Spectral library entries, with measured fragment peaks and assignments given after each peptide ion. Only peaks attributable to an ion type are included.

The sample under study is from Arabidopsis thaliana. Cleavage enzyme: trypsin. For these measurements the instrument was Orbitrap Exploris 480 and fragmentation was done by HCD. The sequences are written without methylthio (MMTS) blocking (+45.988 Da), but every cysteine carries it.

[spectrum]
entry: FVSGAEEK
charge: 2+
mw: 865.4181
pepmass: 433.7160
               mz RelativeIntensity             label
          120.081               100            imm(F)
          129.103                 5            y1-H2O
          130.087                 4            y1-NH3
          147.113                 3                y1
          159.113                14    VS-CO internal
          187.108                18       VS internal
          216.099                 6      SGA internal
          219.150                55                a2
          247.145                 7                b2
          258.108                 5      GAE internal
          258.146                13            y2-H2O
          276.156                10                y2
          345.142                 4     SGAE internal
          387.187                 8            y3-H2O
          476.237                 4                y4
          533.258                 7                y5
          620.289                70                y6
          719.360                 7                y7
P(correct): 99%

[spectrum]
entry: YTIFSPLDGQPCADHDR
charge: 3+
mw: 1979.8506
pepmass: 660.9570
               mz RelativeIntensity             label
          120.081                26            imm(F)
          136.076                37            imm(Y)
          175.120                24                y1
          183.150                20    PL-CO internal
          185.093                 7       SP internal
          187.144                11    TI-CO internal
          211.145                11       PL internal
          215.140                13       TI internal
          233.165                11    IF-CO internal
          237.124                25                a2
          247.108                27            b2-H2O
          261.161                 9       IF internal
          265.119                18                b2
          290.146                 6                y2
          326.172                22      PLD internal
          360.192                17            b3-H2O
          413.204                 7     SPLD internal
          427.205                21                y3
          430.164                16             y7 2+
          511.252                10    PLDGQ internal
          613.273                 7                y5
          685.285                28            y12 2+
          728.805                12            y13 2+
          762.267                 9                y6
          859.320               100                y7
         1044.402                24                y9
         1159.428                24               y10
         1272.507                 8               y11
         1369.574                10               y12
P(correct): 99%

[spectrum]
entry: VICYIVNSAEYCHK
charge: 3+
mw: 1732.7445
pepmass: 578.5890
               mz RelativeIntensity             label
          129.103                 6            y1-H2O
          136.076                15            imm(Y)
          147.113                 7                y1
          185.165               100                a2
          213.160                28                b2
          249.160                12    YI-CO internal
          266.162                 6            y2-H2O
          277.155                 7       YI internal
          284.173                13                y2
          285.073                44    CY-CO internal
          313.068                55       CY internal
          362.158                 6                b3
          426.153                20      ICY internal
          433.170                12                y3
          525.221                 6                b4
          596.233                10                y4
          725.276                10                y5
          796.318                 9                y6
          883.343                20                y7
          980.367                 8            y8-NH3
          997.388                36                y8
         1079.434                 6            y9-NH3
         1096.457                28                y9
         1209.540                10               y10
P(correct): 99%

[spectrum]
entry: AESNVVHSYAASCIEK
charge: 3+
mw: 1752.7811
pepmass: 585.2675
               mz RelativeIntensity             label
          129.103                23            y1-H2O
          130.087                20            y1-NH3
          136.076                 9            imm(Y)
          147.114                21                y1
          173.093               100                a2
          201.088                50                b2
          202.083                32       SN internal
          225.099                 7       HS internal
          237.134                 6       VH internal
          258.146                14            y2-H2O
          276.157                14                y2
          301.152                29      SNV internal
          577.754                25            y10 2+
          625.271                16                y5
          627.290                13            y11 2+
          696.307                 9                y6
          767.341                11                y7
          777.360                18            y14 2+
          930.406                23                y8
         1017.439                30                y9
         1136.487                 6           y10-H2O
         1154.502                31               y10
         1253.565                14               y11
P(correct): 99%

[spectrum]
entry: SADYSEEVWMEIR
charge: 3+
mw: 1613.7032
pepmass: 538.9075
               mz RelativeIntensity             label
          131.082                35                a2
          136.076                23            imm(Y)
          159.077                25                b2
          159.092                76            imm(W)
          175.120                19                y1
          251.103                21       YS internal
          274.104                24                b3
          279.098                 8       DY internal
          288.204                40                y2
          346.125                15      SEE internal
          359.174                19         y5-NH3 2+
          367.688                 8             y5 2+
          399.237                 7            y3-H2O
          417.245                24                y3
          509.188                 9     YSEE internal
          548.288                78                y4
          635.231                11            b6-H2O
          734.367               100                y5
          764.272                 8            b7-H2O
          782.285                 7                b7
          833.436                15                y6
          962.481                 9                y7
P(correct): 99%